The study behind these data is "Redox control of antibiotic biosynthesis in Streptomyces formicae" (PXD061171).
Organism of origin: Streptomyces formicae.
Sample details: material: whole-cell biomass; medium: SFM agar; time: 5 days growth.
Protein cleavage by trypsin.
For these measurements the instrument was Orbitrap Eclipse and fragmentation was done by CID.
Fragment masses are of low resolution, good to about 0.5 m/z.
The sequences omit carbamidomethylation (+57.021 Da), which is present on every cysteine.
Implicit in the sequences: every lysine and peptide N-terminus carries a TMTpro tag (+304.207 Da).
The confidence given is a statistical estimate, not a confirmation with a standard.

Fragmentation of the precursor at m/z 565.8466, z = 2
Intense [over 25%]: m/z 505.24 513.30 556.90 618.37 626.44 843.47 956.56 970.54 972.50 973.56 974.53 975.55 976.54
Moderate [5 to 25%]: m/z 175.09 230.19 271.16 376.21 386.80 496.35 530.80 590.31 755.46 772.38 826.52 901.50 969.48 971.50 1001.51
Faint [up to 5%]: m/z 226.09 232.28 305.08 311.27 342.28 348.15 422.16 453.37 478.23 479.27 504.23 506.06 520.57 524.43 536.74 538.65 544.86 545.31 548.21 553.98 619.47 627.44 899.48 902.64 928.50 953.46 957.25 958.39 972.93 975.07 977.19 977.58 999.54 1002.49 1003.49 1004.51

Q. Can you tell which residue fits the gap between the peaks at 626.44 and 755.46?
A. Delta = 129.02; match: glutamate (E) (residue mass 129.04).

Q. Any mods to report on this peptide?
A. None.

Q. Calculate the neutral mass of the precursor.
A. 1129.679 Da. Working: subtract the proton mass 1.00728 from the m/z, then multiply by 2.

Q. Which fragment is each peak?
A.
m/z 175.09: y1 +R
m/z 513.30: y5
m/z 626.44: y6 +I
m/z 755.46: y7 +E
m/z 376.21: b1 +A
m/z 505.24: b2 +E
m/z 618.37: b3 +I
m/z 772.38: b5 +PG
m/z 843.47: b6 +A
m/z 956.56: b7 +L
m/z 271.16: y2-NH3
m/z 342.28: y3-NH3
m/z 496.35: y5-NH3
m/z 348.15: a1
m/z 590.31: a3
m/z 556.90: prec-H2O++
m/z 506.06: b2 isotope
m/z 619.47: b3 isotope
m/z 627.44: y6 isotope

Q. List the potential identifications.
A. AEIPGALR
Posterior probability: 99%

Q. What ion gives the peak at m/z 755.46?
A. m/z 755.46 represents y7, namely the last 7 residues (EIPGALR), charge 1+.

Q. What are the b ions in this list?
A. b1, b2, b3, b5, b6 and b7.

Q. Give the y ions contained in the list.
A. y1, y5, y6 and y7.